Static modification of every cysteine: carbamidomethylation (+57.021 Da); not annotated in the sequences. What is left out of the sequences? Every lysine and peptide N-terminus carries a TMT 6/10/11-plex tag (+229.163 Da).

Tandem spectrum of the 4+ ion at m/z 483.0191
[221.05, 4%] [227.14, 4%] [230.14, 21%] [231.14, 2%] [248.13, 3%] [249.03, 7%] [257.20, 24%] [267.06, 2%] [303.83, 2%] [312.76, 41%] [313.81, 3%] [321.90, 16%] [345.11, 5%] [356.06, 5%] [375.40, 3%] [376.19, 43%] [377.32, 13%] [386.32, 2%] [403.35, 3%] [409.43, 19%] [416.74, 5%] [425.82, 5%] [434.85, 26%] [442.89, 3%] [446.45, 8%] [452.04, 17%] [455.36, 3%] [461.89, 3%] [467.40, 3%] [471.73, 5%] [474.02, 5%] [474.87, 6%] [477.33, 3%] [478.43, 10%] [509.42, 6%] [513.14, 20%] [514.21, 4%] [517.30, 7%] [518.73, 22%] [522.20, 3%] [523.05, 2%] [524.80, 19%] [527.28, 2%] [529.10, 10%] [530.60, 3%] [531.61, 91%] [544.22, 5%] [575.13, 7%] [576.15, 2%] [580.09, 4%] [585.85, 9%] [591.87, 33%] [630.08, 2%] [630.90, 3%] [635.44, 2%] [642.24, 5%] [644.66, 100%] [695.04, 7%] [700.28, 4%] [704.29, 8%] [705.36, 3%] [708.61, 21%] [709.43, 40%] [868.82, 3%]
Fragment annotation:
- y1 +K, 376.19
- y2 +H, 513.14
- y2 2+, 257.20
- y3 +E, 642.24
- y3 2+, 321.90
- y5 2+ +PE, 434.85
- y6 3+ +K, 409.43
- y9 3+ +TEE, 529.10
- b1 +D, 345.11
- b3 +TE, 575.13
- b4 +E, 704.29
- b5 2+ +K, 531.61
- b7 2+ +PE, 644.66
- b8 2+ +E, 708.61
- b9 3+ +H, 518.73
- prec-H2O 4+, 478.43
- y1 iso1, 377.32
- y2 iso1, 514.21
- b3 iso1, 576.15
- b4 iso1, 705.36
Possible peptides:
* DTEEKPEEHK (99%)
Formula: C75[13C]12H140N17[15N]3O28 | Calculated monoisotopic mass: 1928.0460 Da | Precursor error: +0.7 ppm | Backbone bonds with an ion: 7 of 9 | Protein's organism: Mus musculus

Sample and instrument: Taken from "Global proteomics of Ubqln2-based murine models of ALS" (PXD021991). Species in the dataset: Homo sapiens and Mus musculus. Sample conditions: material: hippocampus; tmt channels: Ubqln2 knockout and wild type littermates mixed; method: TMT10-plex SPS-MS3, Orbitrap Fusion; fraction: 5. Enzymatic digestion was performed using trypsin. Fragmentation = CID. MS2 resolution: low (0.5 m/z tolerance).